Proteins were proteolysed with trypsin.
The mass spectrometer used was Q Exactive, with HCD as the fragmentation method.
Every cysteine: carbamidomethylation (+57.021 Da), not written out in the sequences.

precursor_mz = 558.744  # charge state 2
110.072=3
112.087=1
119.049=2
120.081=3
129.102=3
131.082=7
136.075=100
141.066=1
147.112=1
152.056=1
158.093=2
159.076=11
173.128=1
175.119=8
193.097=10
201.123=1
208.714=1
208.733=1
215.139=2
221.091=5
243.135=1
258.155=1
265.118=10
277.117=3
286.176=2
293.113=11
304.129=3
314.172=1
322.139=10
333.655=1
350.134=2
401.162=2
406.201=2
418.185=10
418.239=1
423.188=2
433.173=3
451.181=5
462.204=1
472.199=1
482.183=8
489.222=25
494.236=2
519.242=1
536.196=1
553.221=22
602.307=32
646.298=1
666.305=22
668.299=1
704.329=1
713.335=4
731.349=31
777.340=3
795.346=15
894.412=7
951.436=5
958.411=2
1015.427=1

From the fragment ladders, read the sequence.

For the precursor at m/z 558.744 in charge state 2+, the neutral mass is 1115.473 Da.

y series, read from the C-terminus, starting from water plus a proton (19.018):
y1 175.119: +156.101 = R
y3 482.183: +307.064 = a gap that fits C(+57.02) + M(+15.99) (order open)
y4 553.221: +71.038 = A
y5 666.305: +113.084 = L/I
y7 958.411: +292.106 = a gap that fits E + Y (order open)
y8 1015.427: +57.016 = G
The gap from the last y ion to the whole peptide (MH+) is 101.05, which corresponds to T

For the b series, read from the N-terminus and start from a proton (1.007):
b2 159.076: +158.069 = a gap that fits A + S, or G + T (order open)
b3 322.139: +163.063 = Y
b4 451.181: +129.042 = E

These steps get as far as TGYELA(307.064 Da)R, leaving the gaps open. Read L as L or I.

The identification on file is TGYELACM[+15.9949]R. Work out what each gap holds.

C[+57.0215]M[+15.9949] weighs 307.066, for the gap of 307.064.
Total: 1115.474 Da calculated, 1115.473 Da from the precursor.

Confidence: secure
Marked peaks: 112.087 is R-NH3 immonium, 131.082 is a2, 136.075 is Y immonium, 141.066 is b2-H2O, 158.093 is y1-NH3, 159.076 is b2, 175.119 is y1, 193.097 is GY-CO internal, 215.139 is EL-CO internal, 221.091 is GY internal, 243.135 is EL internal, 258.155 is y2-CH4SO, 265.118 is YE-CO internal, 277.117 is y4++, 293.113 is YE internal, 304.129 is b3-H2O, 314.172 is ELA internal, 322.139 is b3, 333.655 is y5++, 350.134 is GYE internal, 418.185 is y3-CH4SO, 423.188 is a4, 433.173 is b4-H2O, 451.181 is b4, 482.183 is y3, 489.222 is y4-CH4SO, 536.196 is y4-NH3, 553.221 is y4, 602.307 is y5-CH4SO, 666.305 is y5, 731.349 is y6-CH4SO, 777.340 is y6-H2O, 894.412 is y7-CH4SO, 951.436 is y8-CH4SO, 958.411 is y7, 1015.427 is y8